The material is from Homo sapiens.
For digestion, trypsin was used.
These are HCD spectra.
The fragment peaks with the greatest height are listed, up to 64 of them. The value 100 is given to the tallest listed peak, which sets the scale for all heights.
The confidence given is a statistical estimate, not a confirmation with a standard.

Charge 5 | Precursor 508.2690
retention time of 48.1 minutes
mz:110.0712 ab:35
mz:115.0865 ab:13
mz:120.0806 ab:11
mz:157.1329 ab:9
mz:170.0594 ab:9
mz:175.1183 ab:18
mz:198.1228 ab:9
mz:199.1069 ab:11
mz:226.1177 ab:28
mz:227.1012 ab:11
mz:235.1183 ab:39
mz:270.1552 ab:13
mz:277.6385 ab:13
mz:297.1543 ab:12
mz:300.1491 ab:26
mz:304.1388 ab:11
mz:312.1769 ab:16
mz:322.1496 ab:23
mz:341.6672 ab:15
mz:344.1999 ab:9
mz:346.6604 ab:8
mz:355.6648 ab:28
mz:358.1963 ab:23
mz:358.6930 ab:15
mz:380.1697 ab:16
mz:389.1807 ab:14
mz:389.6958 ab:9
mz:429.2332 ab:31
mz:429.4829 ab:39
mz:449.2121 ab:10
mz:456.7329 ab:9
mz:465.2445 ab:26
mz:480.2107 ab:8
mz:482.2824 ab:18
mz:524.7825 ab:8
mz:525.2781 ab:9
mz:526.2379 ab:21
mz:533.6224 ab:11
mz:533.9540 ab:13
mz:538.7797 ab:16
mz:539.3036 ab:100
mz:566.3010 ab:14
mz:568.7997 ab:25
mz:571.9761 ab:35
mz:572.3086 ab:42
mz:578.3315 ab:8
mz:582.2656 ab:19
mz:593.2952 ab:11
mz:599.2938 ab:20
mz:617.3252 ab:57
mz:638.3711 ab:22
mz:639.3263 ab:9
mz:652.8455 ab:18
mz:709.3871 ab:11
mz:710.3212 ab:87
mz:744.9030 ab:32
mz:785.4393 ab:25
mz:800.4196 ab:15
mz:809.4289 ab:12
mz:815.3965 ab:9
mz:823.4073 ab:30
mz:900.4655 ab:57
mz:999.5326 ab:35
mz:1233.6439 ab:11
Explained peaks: 110.07 [imm H], 120.08 [imm F], 175.12 [y1], 198.12 [PQ-CO internal], 226.12 [PQ internal], 235.12 [PH internal], 270.16 [y5(2+)], 297.15 [PQA internal], 304.14 [b3-H2O], 312.18 [y2], 322.15 [b3], 346.66 [b6-H2O(2+)], 355.66 [b6(2+)], 389.18 [PYQ internal], 449.21 [PHVD internal], 482.28 [y4], 526.24 [HPYQ internal], 539.30 [y5], 568.80 [y10(2+)], 571.98 [y16(3+)], 572.31 [y16(3+) iso1], 578.33 [PQALAP internal], 582.27 [b5], 617.33 [y11(2+)], 638.37 [y6], 652.85 [y12(2+)], 709.39 [y13(2+)], 710.32 [b6], 744.90 [y14(2+)], 785.44 [y7], 800.42 [y15-NH3(2+)], 823.41 [b7], 900.47 [y8], 999.53 [y9], 1233.64 [y11]
Peptide matches:
1) SPHPYQLPQALAPHVDFVGGLHR picked at isotope +1 - 85%
Modified residues: none
Formula: C117H174N34O30
Calculated monoisotopic mass: 2535.3135 Da
Matched intensity: 69%
Bond coverage: 17 of 22
Protein's organism: Homo sapiens
Observed mass: 2536.309 Da (M+1 peak)